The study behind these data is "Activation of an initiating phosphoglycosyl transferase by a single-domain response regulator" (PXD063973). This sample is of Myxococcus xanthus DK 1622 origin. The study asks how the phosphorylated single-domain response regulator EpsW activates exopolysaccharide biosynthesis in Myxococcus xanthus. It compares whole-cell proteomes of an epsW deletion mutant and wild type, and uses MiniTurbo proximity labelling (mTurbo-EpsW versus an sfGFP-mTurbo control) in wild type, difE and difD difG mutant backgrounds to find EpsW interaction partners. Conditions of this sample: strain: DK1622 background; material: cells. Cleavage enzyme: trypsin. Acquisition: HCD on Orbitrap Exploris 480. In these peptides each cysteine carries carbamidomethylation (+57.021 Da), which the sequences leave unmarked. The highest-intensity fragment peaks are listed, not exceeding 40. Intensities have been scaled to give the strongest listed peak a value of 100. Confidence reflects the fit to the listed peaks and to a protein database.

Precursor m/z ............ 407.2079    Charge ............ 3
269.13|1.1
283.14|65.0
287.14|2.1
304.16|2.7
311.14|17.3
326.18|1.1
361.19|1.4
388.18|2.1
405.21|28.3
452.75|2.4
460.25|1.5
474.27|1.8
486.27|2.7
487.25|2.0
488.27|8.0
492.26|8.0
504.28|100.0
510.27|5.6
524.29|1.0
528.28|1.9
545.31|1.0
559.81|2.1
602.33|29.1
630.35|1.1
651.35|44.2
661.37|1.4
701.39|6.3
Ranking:
  DEASRPFIER - 85%
Mods: none
Molecular formula: C52H82N16O18
Precursor error: +2.1 ppm
Bond coverage: 4 of 9
Protein: Chaperone protein HscA homolog (hscA, Q1D2G2)
Species: Myxococcus xanthus
Peptide ends: one end was not made by the enzyme
Order not fixed by the main ion series: D1-E2, S4-R5, P6-I8, E9-R10
Assigned peaks:
269.13|1.1 [?]
283.14|65.0 [?]
287.14|2.1 [y2-NH3]
304.16|2.7 [y2]
311.14|17.3 [?]
326.18|1.1 [?]
361.19|1.4 [?]
388.18|2.1 [?]
405.21|28.3 [?]
452.75|2.4 [y7 2+]
460.25|1.5 [?]
474.27|1.8 [?]
486.27|2.7 [?]
487.25|2.0 [?]
488.27|8.0 [y8 2+]
492.26|8.0 [?]
504.28|100.0 [?]
510.27|5.6 [?]
524.29|1.0 [?]
528.28|1.9 [?]
545.31|1.0 [?]
559.81|2.1 [?]
602.33|29.1 [?]
630.35|1.1 [?]
651.35|44.2 [?]
661.37|1.4 [y5]
701.39|6.3 [?]